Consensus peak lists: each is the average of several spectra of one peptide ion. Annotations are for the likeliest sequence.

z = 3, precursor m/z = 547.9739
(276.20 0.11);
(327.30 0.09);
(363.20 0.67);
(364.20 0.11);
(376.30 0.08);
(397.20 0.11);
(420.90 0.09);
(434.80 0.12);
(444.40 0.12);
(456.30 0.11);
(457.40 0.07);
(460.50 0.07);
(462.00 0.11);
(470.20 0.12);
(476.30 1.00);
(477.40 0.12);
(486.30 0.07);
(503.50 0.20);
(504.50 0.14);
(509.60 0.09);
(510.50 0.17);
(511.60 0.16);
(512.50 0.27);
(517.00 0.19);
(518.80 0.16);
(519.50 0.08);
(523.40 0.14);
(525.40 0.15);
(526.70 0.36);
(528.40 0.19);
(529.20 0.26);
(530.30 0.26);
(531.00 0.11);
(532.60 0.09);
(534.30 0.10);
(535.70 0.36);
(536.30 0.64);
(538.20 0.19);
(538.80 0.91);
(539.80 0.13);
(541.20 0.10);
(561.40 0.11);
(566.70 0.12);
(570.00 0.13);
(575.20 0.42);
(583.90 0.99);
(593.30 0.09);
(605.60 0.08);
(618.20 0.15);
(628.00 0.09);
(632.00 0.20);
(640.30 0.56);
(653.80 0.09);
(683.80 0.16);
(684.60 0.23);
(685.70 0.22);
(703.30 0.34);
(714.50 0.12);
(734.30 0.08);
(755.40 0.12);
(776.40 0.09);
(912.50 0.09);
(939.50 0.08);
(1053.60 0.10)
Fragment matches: 276.20 -> y2 +TR; 363.20 -> y3 +S; 476.30 -> y4 +L; 703.30 -> y6 +NL; 444.40 -> y8^2 +IA; 755.40 -> b6; 434.80 -> b7^2 +I; 939.50 -> b8 +A; 470.20 -> b8^2; 1053.60 -> b9 +N; 583.90 -> b10^2 +L; 640.30 -> b11^2 +L; 683.80 -> b12^2 +S; 397.20 -> b3-H2O; 364.20 -> y3 M+1; 477.40 -> y4 M+1
Rank 1: YNHQLVIANLLSTR [0.99]
PTMs: none | Molecular formula: C73H120N22O21 | Explained intensity: 36% | Backbone bonds with an ion: 7 of 13 | Taxon: Schizosaccharomyces pombe | Residues the ladder does not order: Y1-V6, T13-R14

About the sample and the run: Species of origin: Schizosaccharomyces pombe. The data were collected using CID fragmentation. Fragment tolerance: 0.5 m/z.